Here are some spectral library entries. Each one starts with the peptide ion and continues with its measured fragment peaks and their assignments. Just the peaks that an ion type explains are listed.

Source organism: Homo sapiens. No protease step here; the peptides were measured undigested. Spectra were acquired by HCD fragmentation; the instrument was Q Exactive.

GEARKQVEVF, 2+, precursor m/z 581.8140
499.275/999 [b9++]
449.741/663 [b8++]
898.473/647 [b8]
166.086/501 [y1]
265.155/421 [y2]
84.081/414 [immonium K-NH3]
187.071/361 [b2]
769.428/348 [b7]
385.219/279 [b7++]
572.811/245 [precursor-H2O++]
159.076/199 [a2]
670.362/198 [b6]
440.735/192 [b8-H2O++]
102.055/191 [immonium E]
488.781/190 [y8++]
120.081/179 [immonium F]
Confidence: secure, 99%